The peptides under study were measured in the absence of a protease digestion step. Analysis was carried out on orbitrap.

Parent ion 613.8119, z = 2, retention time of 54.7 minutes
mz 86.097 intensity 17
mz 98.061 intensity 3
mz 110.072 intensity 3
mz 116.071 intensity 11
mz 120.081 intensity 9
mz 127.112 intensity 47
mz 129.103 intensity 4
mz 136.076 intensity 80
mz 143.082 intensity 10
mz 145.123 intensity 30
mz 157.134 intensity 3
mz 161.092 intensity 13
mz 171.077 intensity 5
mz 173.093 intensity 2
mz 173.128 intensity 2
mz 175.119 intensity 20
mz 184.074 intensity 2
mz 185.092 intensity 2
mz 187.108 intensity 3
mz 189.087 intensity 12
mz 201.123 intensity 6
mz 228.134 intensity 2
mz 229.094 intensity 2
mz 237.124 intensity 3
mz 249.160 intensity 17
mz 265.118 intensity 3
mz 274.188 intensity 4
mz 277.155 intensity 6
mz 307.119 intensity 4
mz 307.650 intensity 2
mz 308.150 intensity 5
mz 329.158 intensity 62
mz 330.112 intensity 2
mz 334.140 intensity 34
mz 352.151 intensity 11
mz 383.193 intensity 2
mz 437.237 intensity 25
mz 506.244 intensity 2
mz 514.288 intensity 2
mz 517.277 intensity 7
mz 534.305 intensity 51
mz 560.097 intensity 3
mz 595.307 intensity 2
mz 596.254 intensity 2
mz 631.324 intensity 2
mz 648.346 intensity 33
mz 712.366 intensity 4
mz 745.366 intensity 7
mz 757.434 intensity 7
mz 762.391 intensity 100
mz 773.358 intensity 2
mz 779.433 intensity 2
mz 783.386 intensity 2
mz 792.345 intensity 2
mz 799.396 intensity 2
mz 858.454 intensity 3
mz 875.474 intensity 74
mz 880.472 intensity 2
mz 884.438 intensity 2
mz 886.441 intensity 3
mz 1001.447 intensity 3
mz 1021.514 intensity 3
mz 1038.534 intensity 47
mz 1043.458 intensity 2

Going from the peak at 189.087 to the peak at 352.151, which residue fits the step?
Peak-to-peak difference 163.064; matches tyrosine (Y), residue mass 163.063.

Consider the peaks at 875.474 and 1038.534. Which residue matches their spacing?
It works out to 163.060, which fits tyrosine (Y) (residue mass 163.063).

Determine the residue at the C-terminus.
Arginine, R.

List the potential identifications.
STYLNNPYVR
Conf.: firm

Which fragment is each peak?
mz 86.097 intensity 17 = immonium L/I
mz 98.061 intensity 3 = none
mz 110.072 intensity 3 = none
mz 116.071 intensity 11 = none
mz 120.081 intensity 9 = none
mz 127.112 intensity 47 = none
mz 129.103 intensity 4 = none
mz 136.076 intensity 80 = immonium Y
mz 143.082 intensity 10 = none
mz 145.123 intensity 30 = none
mz 157.134 intensity 3 = none
mz 161.092 intensity 13 = a2
mz 171.077 intensity 5 = b2-H2O
mz 173.093 intensity 2 = none
mz 173.128 intensity 2 = none
mz 175.119 intensity 20 = y1
mz 184.074 intensity 2 = none
mz 185.092 intensity 2 = none
mz 187.108 intensity 3 = none
mz 189.087 intensity 12 = b2
mz 201.123 intensity 6 = none
mz 228.134 intensity 2 = internal LN
mz 229.094 intensity 2 = internal NN
mz 237.124 intensity 3 = internal TY-CO
mz 249.160 intensity 17 = internal YL-CO
mz 265.118 intensity 3 = internal TY
mz 274.188 intensity 4 = y2
mz 277.155 intensity 6 = internal YL
mz 307.119 intensity 4 = none
mz 307.650 intensity 2 = none
mz 308.150 intensity 5 = none
mz 329.158 intensity 62 = none
mz 330.112 intensity 2 = none
mz 334.140 intensity 34 = b3-H2O
mz 352.151 intensity 11 = b3
mz 383.193 intensity 2 = none
mz 437.237 intensity 25 = none
mz 506.244 intensity 2 = none
mz 514.288 intensity 2 = none
mz 517.277 intensity 7 = y4-NH3
mz 534.305 intensity 51 = y4
mz 560.097 intensity 3 = none
mz 595.307 intensity 2 = none
mz 596.254 intensity 2 = none
mz 631.324 intensity 2 = y5-NH3
mz 648.346 intensity 33 = y5
mz 712.366 intensity 4 = none
mz 745.366 intensity 7 = y6-NH3
mz 757.434 intensity 7 = none
mz 762.391 intensity 100 = y6
mz 773.358 intensity 2 = none
mz 779.433 intensity 2 = none
mz 783.386 intensity 2 = none
mz 792.345 intensity 2 = none
mz 799.396 intensity 2 = none
mz 858.454 intensity 3 = y7-NH3
mz 875.474 intensity 74 = y7
mz 880.472 intensity 2 = none
mz 884.438 intensity 2 = none
mz 886.441 intensity 3 = none
mz 1001.447 intensity 3 = none
mz 1021.514 intensity 3 = y8-NH3
mz 1038.534 intensity 47 = y8
mz 1043.458 intensity 2 = none